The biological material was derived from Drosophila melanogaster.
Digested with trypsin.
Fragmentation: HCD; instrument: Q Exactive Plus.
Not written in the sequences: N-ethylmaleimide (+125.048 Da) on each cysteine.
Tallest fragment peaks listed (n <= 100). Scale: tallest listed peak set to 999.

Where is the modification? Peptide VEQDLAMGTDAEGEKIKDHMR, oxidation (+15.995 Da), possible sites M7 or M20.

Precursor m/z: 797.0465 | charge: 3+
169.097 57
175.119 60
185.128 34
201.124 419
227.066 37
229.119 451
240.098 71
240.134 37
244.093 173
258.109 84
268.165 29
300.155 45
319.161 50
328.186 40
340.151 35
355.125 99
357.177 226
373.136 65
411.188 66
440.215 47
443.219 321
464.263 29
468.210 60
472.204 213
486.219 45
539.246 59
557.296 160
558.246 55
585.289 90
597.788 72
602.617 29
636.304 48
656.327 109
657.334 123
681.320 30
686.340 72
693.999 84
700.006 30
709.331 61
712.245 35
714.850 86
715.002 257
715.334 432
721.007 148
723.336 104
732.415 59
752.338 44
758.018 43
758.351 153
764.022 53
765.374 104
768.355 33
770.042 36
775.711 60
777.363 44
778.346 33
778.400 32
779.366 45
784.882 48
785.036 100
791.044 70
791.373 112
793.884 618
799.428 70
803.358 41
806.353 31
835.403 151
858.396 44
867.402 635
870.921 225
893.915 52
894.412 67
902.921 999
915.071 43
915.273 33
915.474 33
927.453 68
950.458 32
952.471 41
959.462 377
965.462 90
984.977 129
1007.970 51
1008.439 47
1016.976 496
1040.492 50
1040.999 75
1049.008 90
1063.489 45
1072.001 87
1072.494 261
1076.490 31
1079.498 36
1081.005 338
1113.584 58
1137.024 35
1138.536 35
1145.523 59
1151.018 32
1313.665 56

Evidence: y3 at 443.219, y9++ at 557.296 and y14++ at 793.884. Fits M7. Does not fit M20. The modification is on M7: VEQDLAM(+15.99)GTDAEGEKIKDHMR.

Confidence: 99%
What each peak is: 175.119 y1, 185.128 int LA, 201.124 a2, 229.119 b2, 240.098 int EQ-H2O, 244.093 int QD, 258.109 int EQ, 300.155 int DLA, 340.151 b3-NH3, 355.125 int EQD-H2O, 357.177 b3, 373.136 int EQD, 443.219 y3, 464.263 y7++, 472.204 b4, 486.219 int EQDL, 557.296 y9++, 558.246 y4, 585.289 b5, 656.327 b6, 657.334 y11++, 686.340 y5, 714.850 y12++, 721.007 y19+++, 764.022 y20+++, 765.374 y13++, 775.711 prec-CH4SO+++, 784.882 y14-H2O++, 791.044 prec-H2O+++, 791.373 prec-NH3+++, 793.884 y14++, 799.428 y6, 803.358 b7, 835.403 y15-CH4SO++, 858.396 y15-H2O++, 867.402 y15++, 870.921 y16-CH4SO++, 893.915 y16-H2O++, 894.412 y16-NH3++, 902.921 y16++, 950.458 y17-H2O++, 959.462 y17++, 984.977 y18-CH4SO++, 1007.970 y18-H2O++, 1016.976 y18++, 1049.008 y19-CH4SO++, 1072.001 y19-H2O++, 1072.494 y19-NH3++, 1081.005 y19++, 1113.584 y9, 1137.024 y20-NH3++, 1145.523 y20++, 1313.665 y11